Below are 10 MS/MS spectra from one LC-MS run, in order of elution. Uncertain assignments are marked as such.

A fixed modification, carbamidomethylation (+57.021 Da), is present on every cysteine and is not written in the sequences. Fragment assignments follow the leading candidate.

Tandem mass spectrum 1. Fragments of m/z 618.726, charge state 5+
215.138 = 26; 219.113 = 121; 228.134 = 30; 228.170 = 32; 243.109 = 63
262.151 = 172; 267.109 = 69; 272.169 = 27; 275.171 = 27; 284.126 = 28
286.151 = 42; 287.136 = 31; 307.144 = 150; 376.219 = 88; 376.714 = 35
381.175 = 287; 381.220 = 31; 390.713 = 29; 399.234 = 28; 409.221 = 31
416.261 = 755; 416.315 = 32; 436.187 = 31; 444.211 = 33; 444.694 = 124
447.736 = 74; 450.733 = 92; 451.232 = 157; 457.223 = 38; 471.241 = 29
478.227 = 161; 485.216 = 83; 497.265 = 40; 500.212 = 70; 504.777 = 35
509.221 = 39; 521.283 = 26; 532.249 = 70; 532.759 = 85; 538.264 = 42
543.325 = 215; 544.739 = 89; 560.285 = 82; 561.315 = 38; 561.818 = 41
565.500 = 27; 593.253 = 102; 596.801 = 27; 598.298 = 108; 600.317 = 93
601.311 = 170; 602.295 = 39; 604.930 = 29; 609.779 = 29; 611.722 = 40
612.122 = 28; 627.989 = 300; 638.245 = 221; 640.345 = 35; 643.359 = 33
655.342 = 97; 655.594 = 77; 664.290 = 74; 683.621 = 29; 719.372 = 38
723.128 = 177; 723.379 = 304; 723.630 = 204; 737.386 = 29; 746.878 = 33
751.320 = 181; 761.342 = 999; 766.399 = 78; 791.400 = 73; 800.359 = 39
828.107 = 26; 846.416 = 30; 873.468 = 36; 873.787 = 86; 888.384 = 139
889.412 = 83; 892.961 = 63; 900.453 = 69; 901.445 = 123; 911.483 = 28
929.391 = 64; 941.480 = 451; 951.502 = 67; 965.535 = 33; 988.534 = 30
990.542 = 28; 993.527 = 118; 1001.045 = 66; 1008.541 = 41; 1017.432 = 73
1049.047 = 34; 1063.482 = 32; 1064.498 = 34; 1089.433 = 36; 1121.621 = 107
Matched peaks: 262.15 [y2]; 478.23 [y4]; 593.25 [y5]; 664.29 [y6]; 761.34 [y7]; 381.18 [y7²⁺]; 892.96 [y16²⁺]; 941.48 [y17²⁺]; 627.99 [y17³⁺]; 873.47 [y23³⁺]; 287.14 [b3]; 993.53 [b9]; 497.27 [b9²⁺]; 746.88 [b14²⁺]; 655.34 [y12-NH3²⁺]; 284.13 [internal PAD]; 409.22 [internal SALH]; 451.23 [internal ALHE]
Peptide call: AQSALHEQKTLPGMNRPIQVKPADSESR with an M+1 precursor - probable
Matched intensity: 34%

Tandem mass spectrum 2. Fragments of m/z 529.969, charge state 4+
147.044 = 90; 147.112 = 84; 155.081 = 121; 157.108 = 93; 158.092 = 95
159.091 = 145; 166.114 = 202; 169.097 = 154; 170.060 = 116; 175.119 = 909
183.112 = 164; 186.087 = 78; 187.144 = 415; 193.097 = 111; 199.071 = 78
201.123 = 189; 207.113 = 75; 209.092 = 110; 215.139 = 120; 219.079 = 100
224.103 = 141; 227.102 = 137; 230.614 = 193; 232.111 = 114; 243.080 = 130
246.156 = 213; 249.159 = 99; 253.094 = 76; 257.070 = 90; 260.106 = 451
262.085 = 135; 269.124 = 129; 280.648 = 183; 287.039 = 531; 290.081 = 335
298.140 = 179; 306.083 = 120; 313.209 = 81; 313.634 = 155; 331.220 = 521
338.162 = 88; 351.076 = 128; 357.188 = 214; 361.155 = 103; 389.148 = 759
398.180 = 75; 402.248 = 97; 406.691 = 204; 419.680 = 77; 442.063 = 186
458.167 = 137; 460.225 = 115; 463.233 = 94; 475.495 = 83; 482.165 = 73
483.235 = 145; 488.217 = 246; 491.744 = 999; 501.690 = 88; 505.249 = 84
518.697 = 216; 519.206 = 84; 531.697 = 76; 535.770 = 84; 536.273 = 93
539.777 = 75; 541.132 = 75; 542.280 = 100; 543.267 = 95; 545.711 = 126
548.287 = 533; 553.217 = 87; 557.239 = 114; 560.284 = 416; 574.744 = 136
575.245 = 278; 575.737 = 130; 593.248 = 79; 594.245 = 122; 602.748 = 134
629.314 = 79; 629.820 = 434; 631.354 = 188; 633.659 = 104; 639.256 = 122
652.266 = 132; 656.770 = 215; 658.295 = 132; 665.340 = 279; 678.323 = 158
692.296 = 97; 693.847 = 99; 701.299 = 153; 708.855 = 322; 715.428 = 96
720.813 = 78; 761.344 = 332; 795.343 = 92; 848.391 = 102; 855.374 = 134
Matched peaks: 175.12 [y1]; 331.22 [y2]; 166.11 [y2²⁺]; 560.28 [y4]; 280.65 [y4²⁺]; 338.16 [y5²⁺]; 406.69 [y6²⁺]; 463.23 [y7²⁺]; 491.74 [y8²⁺]; 548.29 [y9²⁺]; 629.82 [y10²⁺]; 665.34 [y11²⁺]; 708.86 [y12²⁺]; 260.11 [b2]; 442.06 [b3]; 541.13 [b4]; 157.11 [y1-H2O]; 158.09 [y1-NH3]; 313.21 [y2-H2O]; 542.28 [y4-H2O]; 543.27 [y4-NH3]; 658.30 [y5-NH3]; 795.34 [y6-NH3]; 398.18 [y6-NH3²⁺]; 483.24 [y8-NH3²⁺]; 539.78 [y9-NH3²⁺]; 232.11 [a2]; 482.17 [internal HDND]
Peptide call: VCEVCSAYLGLHDNDRR plus an iron(III) ion in place of three protons (+52.911 Da), site not determined - probable

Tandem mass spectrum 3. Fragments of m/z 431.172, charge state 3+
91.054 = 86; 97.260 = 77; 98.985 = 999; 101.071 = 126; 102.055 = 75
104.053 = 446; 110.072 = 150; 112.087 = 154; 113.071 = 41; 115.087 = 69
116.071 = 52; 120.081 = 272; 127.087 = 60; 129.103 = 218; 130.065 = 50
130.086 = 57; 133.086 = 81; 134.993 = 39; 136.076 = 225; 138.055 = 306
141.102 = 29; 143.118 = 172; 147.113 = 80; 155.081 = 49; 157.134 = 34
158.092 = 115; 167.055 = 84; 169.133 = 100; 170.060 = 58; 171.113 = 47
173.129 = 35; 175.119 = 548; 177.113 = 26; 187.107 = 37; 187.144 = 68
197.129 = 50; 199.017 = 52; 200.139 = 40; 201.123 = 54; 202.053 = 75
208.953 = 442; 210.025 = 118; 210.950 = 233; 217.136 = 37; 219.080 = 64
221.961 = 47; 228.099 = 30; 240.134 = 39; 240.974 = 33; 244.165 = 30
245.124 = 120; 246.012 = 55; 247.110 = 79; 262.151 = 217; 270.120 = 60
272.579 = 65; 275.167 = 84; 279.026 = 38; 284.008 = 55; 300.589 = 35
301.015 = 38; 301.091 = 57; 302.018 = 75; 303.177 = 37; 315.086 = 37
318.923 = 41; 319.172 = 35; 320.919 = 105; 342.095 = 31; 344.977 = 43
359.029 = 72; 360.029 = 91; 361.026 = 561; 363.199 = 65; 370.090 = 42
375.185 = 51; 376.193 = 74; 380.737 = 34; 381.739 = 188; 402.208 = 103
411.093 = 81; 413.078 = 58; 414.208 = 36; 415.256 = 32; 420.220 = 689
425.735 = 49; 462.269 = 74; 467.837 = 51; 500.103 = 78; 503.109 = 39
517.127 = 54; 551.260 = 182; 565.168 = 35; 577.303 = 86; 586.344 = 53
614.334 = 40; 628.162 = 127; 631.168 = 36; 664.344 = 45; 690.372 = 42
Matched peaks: 175.12 [y1]; 262.15 [y2]; 363.20 [y3]; 420.22 [y4]; 551.26 [y5]; 664.34 [y6]; 219.08 [b2]; 500.10 [b4]; 628.16 [b5]; 158.09 [y1-NH3]; 245.12 [y2-NH3]; 402.21 [y4-H2O]; 155.08 [b2-CH4SO]; 101.07 [immonium Q]; 104.05 [immonium M]; 112.09 [immonium R-NH3]
Peptide call: AM[Oxidation]LDQLMGTSR with an iron(III) ion in place of three protons (+52.911 Da); the site is not settled - probable
From protein: Putative RNA-binding protein Luc7-like 2 (LUC7L2, Q9Y383); Position in protein: 9-19; Organism: Homo sapiens

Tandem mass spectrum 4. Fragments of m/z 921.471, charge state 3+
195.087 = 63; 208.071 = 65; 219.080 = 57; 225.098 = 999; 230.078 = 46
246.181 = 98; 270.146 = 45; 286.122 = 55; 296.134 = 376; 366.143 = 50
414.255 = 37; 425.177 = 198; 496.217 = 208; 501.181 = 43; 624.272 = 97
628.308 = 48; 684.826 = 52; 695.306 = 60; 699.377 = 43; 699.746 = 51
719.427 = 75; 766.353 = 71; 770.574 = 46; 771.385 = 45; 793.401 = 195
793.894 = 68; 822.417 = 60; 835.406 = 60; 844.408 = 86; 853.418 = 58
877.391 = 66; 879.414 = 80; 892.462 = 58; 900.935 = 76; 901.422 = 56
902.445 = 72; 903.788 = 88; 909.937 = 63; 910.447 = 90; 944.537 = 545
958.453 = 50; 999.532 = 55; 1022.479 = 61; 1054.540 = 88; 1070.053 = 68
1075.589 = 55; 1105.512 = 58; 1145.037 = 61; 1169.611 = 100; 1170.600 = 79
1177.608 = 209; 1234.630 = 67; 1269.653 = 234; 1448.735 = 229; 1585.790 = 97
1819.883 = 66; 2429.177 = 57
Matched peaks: 246.18 [y2]; 719.43 [y7]; 944.54 [y10]; 1075.59 [y11]; 1448.74 [y15]; 1585.79 [y16]; 793.40 [y16²⁺]; 1070.05 [y22²⁺]; 1169.61 [y24²⁺]; 1269.65 [y26²⁺]; 225.10 [b2]; 296.13 [b3]; 425.18 [b4]; 496.22 [b5]; 624.27 [b6]; 695.31 [b7]; 766.35 [b8]; 879.41 [b9]; 1177.61 [b12]; 793.89 [b16²⁺]; 844.41 [b17²⁺]; 909.94 [b18²⁺]; 958.45 [b19²⁺]; 1022.48 [b21²⁺]; 835.41 [b17-H2O²⁺]; 900.94 [b18-H2O²⁺]; 901.42 [b18-NH3²⁺]; 195.09 [internal HG]; 286.12 [internal MPG]
Peptide call: SHAEAQAAINALHGSQTMPGASSSLVVK - confident
Matched intensity: 74%; From protein: CUGBP Elav-like family member 4 (CELF4, Q9BZC1); Position in protein: 201-228; Organism: Homo sapiens; Peptide ends: one end was not made by the enzyme

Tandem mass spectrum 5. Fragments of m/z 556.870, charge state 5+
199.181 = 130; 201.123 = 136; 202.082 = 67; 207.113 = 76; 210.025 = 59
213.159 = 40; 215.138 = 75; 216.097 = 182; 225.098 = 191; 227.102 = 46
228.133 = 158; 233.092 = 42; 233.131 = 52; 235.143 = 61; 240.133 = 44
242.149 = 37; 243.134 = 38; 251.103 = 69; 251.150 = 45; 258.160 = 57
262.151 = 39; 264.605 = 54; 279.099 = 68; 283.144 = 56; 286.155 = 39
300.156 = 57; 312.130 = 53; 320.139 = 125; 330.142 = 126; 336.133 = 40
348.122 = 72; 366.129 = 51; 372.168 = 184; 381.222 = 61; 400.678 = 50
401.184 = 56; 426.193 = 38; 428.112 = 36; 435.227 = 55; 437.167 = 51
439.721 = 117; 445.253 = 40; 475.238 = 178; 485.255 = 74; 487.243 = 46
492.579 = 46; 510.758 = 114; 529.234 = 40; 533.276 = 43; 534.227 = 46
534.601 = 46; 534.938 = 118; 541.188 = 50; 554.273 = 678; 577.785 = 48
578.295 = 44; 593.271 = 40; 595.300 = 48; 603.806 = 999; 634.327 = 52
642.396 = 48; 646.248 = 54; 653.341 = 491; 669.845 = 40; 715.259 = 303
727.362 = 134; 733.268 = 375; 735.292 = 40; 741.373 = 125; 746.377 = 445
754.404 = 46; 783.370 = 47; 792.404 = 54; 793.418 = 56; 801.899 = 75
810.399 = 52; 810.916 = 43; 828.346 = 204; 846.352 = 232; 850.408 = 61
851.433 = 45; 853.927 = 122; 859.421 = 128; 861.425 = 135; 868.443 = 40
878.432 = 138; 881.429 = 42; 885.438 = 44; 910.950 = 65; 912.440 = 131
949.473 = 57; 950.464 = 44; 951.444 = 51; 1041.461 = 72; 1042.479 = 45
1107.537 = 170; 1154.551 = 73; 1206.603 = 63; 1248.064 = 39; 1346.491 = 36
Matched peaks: nothing assigned
Peptide call: no reliable match

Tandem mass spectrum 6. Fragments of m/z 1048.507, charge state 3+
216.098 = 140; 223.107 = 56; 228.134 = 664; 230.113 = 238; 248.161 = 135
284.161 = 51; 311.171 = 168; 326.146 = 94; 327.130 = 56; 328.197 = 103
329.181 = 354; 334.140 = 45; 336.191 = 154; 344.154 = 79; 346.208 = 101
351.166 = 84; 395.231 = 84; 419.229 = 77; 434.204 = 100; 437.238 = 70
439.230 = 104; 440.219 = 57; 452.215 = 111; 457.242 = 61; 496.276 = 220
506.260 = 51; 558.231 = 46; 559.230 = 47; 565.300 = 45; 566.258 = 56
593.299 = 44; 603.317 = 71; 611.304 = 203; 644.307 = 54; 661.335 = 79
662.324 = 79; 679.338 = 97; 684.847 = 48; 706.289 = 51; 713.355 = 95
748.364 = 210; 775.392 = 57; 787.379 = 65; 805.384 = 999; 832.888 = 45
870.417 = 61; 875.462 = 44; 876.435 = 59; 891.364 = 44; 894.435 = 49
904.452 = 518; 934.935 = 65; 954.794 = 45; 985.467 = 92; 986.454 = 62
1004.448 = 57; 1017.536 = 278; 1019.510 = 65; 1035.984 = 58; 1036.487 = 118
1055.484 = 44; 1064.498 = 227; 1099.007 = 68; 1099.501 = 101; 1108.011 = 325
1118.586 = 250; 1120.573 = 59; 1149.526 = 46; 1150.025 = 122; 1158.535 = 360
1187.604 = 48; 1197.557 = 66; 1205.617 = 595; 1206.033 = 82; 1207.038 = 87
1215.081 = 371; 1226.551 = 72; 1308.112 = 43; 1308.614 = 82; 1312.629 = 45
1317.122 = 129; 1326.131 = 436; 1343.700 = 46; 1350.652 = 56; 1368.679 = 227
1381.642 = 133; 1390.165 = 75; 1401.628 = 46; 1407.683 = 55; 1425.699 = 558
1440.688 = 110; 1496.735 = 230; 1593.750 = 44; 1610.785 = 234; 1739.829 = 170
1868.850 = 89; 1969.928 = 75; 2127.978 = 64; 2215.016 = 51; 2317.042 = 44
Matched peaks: 440.22 [y8²⁺]; 1390.17 [y25²⁺]; 1425.70 [y26²⁺]; 748.36 [b7]; 1326.13 [b24²⁺]; 1593.75 [y14-H2O]; 1368.68 [b12-H2O]; 684.85 [b12-H2O²⁺]; 713.36 [b13-H2O²⁺]; 1317.12 [b24-H2O²⁺]
Peptide call: YQAIASNSKIYFGSNIPNM[Oxidation]FVDSSCALK with an M+2 precursor - unlikely; alternatively ETFTLYYRQAEEPDSPDSVSSWHLKR with an M+2 precursor - unlikely
More than one sequence is compatible with the scan.

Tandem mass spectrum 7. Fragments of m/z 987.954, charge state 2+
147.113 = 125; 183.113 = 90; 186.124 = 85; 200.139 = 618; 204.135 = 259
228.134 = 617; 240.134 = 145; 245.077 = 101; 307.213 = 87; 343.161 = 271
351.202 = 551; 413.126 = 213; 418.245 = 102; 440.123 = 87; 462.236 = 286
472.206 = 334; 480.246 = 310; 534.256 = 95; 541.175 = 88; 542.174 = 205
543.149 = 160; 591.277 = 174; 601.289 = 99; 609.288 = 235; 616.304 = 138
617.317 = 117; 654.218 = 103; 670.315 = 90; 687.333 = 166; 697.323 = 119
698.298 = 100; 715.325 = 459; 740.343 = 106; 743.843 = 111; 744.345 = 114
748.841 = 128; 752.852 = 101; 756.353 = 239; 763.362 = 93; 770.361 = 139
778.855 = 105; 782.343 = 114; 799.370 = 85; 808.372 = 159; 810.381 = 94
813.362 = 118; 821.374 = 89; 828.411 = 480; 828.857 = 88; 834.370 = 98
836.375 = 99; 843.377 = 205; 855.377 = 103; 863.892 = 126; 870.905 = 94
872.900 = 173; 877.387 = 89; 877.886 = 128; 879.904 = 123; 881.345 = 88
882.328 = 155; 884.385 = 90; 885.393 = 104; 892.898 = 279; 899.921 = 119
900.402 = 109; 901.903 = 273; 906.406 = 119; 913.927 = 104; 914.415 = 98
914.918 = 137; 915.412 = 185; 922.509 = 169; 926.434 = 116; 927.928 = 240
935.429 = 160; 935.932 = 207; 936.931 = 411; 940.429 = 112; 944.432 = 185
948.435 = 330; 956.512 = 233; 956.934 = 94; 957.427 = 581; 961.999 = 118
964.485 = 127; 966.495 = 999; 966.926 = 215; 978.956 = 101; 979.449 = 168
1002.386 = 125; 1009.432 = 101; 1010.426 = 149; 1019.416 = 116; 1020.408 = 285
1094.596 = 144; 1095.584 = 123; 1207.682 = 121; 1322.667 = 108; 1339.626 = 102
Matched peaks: 147.11 [y1]; 204.14 [y2]; 351.20 [y3]; 480.25 [y4]; 609.29 [y5]; 756.35 [y6]; 966.50 [y8]; 1094.60 [y9]; 1207.68 [y10]; 228.13 [b2]; 343.16 [b3]; 472.21 [b4]; 1009.43 [b8]; 914.92 [b15²⁺]; 186.12 [y2-H2O]; 462.24 [y4-H2O]; 591.28 [y5-H2O]; 743.84 [y12-NH3²⁺]; 808.37 [y13-NH3²⁺]; 877.39 [b14-H2O²⁺]; 877.89 [b14-NH3²⁺]; 200.14 [a2]; 978.96 [precursor-H2O²⁺]; 979.45 [precursor-NH3²⁺]; 763.36 [internal PLFEEF]; 744.35 [y12-NH3²⁺ M+1]; 915.41 [b15²⁺ M+1]
Peptide call: NLDEKDLKPLFEEFGK with an iron(III) ion in place of three protons (+52.911 Da); the site is not settled - probable
From protein: CUGBP Elav-like family member 4 (CELF4, Q9BZC1); Position in protein: 64-79; Organism: Homo sapiens

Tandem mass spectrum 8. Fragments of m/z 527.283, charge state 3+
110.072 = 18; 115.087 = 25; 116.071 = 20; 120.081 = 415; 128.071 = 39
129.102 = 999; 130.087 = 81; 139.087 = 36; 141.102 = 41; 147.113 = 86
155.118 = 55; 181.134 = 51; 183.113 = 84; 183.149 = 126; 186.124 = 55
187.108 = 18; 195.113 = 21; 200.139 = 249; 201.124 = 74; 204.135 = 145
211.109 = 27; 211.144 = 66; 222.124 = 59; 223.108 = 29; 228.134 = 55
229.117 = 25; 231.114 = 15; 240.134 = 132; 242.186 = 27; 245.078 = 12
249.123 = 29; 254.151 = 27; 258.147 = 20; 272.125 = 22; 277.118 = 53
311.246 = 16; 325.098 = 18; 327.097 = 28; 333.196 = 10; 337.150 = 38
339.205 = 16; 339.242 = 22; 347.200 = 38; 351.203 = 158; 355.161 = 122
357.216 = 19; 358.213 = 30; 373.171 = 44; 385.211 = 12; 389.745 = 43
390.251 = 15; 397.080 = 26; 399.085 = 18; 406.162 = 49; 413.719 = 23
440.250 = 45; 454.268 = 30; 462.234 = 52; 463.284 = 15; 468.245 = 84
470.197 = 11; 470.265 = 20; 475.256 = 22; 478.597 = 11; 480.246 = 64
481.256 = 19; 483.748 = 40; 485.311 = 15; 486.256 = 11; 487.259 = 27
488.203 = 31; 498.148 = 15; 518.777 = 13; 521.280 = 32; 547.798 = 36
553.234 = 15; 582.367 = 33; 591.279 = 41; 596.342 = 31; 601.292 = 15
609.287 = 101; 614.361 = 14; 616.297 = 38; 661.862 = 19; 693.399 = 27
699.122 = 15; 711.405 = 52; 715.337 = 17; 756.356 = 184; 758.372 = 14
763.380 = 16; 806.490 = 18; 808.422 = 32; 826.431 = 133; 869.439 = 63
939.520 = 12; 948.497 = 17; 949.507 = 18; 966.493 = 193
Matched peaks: 147.11 [y1]; 204.14 [y2]; 351.20 [y3]; 480.25 [y4]; 609.29 [y5]; 756.36 [y6]; 869.44 [y7]; 966.49 [y8]; 483.75 [y8²⁺]; 547.80 [y9²⁺]; 258.15 [b2]; 373.17 [b3]; 486.26 [b4]; 711.41 [b6]; 129.10 [y1-H2O]; 130.09 [y1-NH3]; 186.12 [y2-H2O]; 187.11 [y2-NH3]; 462.23 [y4-H2O]; 591.28 [y5-H2O]; 240.13 [b2-H2O]; 355.16 [b3-H2O]; 468.25 [b4-H2O]; 596.34 [b5-H2O]; 693.40 [b6-H2O]; 347.20 [b6-H2O²⁺]; 521.28 [precursor-H2O³⁺]; 183.15 [internal PL-CO]; 201.12 [internal DL-CO]; 211.14 [internal PL]; 229.12 [internal DL]; 242.19 [internal LK]; 249.12 [internal FE-CO]; 277.12 [internal FE]; 339.24 [internal LKP]; 357.22 [internal KDL]; 358.21 [internal PLF]; 406.16 [internal FEE]; 454.27 [internal DLKP]; 485.31 [internal KDLK]; 487.26 [internal PLFE]; 616.30 [internal PLFEE]; 120.08 [immonium F]
Peptide call: EKDLKPLFEEFGK - confident
Matched intensity: 69%; From protein: CUGBP Elav-like family member 4 (CELF4, Q9BZC1); Position in protein: 67-79; Organism: Homo sapiens; Peptide ends: one end was not made by the enzyme

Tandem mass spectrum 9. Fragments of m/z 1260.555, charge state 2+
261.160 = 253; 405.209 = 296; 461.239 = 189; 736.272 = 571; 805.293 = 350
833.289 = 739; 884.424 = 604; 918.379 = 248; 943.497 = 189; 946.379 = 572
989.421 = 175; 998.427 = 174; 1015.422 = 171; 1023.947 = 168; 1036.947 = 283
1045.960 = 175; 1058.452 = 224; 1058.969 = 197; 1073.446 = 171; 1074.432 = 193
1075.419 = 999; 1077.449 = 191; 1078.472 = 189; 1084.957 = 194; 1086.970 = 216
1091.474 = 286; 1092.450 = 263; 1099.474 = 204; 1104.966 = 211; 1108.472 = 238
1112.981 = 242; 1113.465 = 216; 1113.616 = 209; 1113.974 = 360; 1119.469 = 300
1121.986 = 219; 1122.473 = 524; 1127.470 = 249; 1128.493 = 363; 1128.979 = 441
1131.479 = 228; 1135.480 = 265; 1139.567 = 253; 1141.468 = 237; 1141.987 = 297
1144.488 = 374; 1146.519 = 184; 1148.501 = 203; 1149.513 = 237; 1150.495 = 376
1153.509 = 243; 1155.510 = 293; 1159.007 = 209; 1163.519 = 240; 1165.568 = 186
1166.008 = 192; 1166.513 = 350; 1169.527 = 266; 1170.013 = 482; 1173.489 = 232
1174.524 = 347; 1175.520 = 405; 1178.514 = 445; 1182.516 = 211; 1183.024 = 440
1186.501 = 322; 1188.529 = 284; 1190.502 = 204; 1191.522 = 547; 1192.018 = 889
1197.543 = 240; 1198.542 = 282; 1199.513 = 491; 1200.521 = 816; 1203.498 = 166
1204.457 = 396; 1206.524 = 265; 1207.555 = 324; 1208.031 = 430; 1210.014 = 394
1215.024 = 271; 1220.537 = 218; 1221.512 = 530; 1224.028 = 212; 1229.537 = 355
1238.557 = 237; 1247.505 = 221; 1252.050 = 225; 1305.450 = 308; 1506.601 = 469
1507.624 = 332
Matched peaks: 405.21 [y4]; 943.50 [y9]; 261.16 [b2]; 461.24 [b4]; 1058.45 [b18²⁺]; 1086.97 [b19²⁺]; 1135.48 [b20-NH3²⁺]; 1252.05 [precursor-NH3²⁺]
Peptide call: LFEAFGNIEECTILRGPDGNSK plus an iron(III) ion in place of three protons (+52.911 Da), site not determined - possible

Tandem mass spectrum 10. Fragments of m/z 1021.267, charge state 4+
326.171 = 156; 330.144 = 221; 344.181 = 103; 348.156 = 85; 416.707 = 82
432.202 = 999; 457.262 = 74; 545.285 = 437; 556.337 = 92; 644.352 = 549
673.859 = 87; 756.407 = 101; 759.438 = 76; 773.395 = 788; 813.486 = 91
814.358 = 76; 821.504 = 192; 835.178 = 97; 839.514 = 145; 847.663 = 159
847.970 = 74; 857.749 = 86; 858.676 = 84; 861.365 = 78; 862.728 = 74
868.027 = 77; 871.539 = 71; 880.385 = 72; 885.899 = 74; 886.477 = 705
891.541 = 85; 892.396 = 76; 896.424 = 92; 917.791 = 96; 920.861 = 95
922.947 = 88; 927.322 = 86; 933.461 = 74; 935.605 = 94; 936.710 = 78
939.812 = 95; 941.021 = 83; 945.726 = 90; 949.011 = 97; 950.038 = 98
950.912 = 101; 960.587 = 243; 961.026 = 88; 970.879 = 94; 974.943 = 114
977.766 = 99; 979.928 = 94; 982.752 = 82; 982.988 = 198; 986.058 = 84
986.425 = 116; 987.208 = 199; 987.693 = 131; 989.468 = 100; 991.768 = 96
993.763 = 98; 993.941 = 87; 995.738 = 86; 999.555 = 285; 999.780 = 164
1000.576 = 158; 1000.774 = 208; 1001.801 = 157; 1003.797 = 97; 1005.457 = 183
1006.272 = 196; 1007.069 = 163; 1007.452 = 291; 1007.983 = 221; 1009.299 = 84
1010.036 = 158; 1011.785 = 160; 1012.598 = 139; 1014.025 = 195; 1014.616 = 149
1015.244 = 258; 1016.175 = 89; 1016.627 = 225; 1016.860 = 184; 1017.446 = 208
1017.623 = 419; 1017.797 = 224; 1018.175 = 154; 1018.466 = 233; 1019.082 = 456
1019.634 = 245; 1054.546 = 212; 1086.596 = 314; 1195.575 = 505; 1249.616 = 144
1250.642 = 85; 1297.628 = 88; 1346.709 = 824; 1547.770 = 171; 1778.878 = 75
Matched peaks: 432.20 [y3]; 545.29 [y4]; 644.35 [y5]; 773.40 [y6]; 886.48 [y7]; 999.56 [y8]; 1086.60 [y9]; 1346.71 [y11]; 673.86 [y11²⁺]; 1547.77 [y13]; 344.18 [b3]; 457.26 [b4]; 556.34 [b5]; 756.41 [b7]; 326.17 [b3-H2O]; 330.14 [internal SPY-H2O]; 348.16 [internal SPY]
Peptide call: LETLVAEVQAWKECAVNTFLTENSPYSLLEVLCPR with an M+2 precursor - likely; alternatively LETLVAEVQAWKECAVN[Deamidated]TFLTENSPYSLLEVLCPR with an M+1 precursor - unlikely
The extra dalton could be deamidation or an isotope peak.

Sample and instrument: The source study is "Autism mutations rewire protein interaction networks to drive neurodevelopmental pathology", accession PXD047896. Organism of origin: Homo sapiens. Protein cleavage by trypsin. Peptide fragmentation: HCD.